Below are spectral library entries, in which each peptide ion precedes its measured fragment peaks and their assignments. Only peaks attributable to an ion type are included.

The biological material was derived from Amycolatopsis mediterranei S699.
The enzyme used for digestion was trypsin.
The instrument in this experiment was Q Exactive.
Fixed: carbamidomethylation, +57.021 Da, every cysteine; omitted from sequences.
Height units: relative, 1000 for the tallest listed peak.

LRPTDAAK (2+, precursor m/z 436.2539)
[70.066,163] <P immonium>
[84.081,784] <K-NH3 immonium>
[86.097,214] <L/I immonium>
[101.108,39] <K immonium>
[129.103,872] <y1-H2O>
[130.087,772] <y1-NH3>
[147.113,1000] <y1>
[200.139,43] <y2-H2O>
[218.150,237] <y2>
[253.166,391] <b2-NH3>
[270.192,161] <b2>
[289.186,322] <y3>
[583.320,384] <b5>
[602.315,151] <y6>
[654.357,227] <b6>
[697.396,72] <a7>
[725.390,60] <b7>
Match confidence: very high, 98%